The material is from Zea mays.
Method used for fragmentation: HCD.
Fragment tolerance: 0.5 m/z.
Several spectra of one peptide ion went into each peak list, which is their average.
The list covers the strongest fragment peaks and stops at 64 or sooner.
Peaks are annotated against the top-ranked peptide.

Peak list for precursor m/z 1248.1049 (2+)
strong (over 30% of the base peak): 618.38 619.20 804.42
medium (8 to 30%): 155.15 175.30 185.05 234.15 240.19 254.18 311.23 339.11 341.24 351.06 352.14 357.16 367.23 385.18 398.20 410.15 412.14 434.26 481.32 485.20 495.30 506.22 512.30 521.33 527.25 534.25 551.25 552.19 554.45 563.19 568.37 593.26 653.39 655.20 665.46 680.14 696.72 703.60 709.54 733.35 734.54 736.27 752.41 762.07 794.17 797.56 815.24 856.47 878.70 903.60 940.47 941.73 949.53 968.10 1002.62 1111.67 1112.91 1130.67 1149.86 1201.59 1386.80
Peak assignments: 234.15 (y_2 +SK), 434.26 (y_4 +SI), 521.33 (y_5 +S), 618.38 (y_6 +P), 733.35 (y_7 +D), 804.42 (y_8 +A), 903.60 (y_9 +V), 1002.62 (y_10 +V), 1130.67 (y_11 +Q), 1201.59 (y_12 +A), 665.46 (y_13^2 +Q), 1386.80 (y_14 +G), 185.05 (b_2 +SP), 352.14 (b_3 +S[Phospho]), 593.26 (b_5 +LQ), 254.18 (b_3-H3PO4), 367.23 (b_4-H3PO4), 495.30 (b_5-H3PO4), 940.47 (b_10-H3PO4), 619.20 (y_6 iso1), 734.54 (y_7 iso1)
First choice: SPS[Phospho]LQSTSVAAGQAQVVADPSSISK - 65% / S[Phospho]PSLQSTSVAAGQAQVVADPSSISK - 25% / SPSLQS[Phospho]TSVAAGQAQVVADPSSISK - 5%
The site of the modification is ambiguous.